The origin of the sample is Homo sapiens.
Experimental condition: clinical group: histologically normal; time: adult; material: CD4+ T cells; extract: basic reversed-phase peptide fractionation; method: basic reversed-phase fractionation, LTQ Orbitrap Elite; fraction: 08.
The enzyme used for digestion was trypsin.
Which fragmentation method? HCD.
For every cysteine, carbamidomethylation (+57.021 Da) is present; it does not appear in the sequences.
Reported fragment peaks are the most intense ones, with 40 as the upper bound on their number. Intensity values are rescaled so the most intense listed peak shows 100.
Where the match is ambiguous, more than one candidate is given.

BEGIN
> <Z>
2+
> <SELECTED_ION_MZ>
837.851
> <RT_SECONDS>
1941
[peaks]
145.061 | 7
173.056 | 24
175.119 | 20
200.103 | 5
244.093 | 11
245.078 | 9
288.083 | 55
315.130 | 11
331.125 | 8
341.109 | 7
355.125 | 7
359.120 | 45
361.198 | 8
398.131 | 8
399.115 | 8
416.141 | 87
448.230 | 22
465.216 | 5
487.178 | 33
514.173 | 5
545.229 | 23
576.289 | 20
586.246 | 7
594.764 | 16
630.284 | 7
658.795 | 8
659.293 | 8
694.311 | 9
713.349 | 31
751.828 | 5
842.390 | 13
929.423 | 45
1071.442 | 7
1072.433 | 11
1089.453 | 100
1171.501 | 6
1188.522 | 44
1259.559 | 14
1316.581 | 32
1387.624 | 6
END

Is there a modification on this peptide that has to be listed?
Yes. Modification entry: carbamylation on the N-terminus.

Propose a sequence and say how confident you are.
(carb)-EDAGAVCSEHQSWR (high)

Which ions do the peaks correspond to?
a(1)	145.06
b(1)	173.06
y(1)	175.12
internal-AGA	200.10
internal-DAG	244.09
b(2)	288.08
internal-DAGA	315.13
a(3)	331.13
b(3)-H2O	341.11
b(3)	359.12
y(2)	361.20
b(4)-H2O	398.13
b(4)	416.14
y(3)	448.23
y(7) 2+	465.22
b(5)	487.18
internal-CSEH	514.17
y(8) 2+	545.23
y(4)	576.29
b(6)	586.25
y(9) 2+	594.76
y(10) 2+	630.28
y(11) 2+	658.80
y(11) 2+ M+1	659.29
y(12) 2+	694.31
y(5)	713.35
y(13) 2+	751.83
y(6)	842.39
y(7)	929.42
y(8)-H2O	1071.44
y(8)-NH3	1072.43
y(8)	1089.45
y(9)-NH3	1171.50
y(9)	1188.52
y(10)	1259.56
y(11)	1316.58
y(12)	1387.62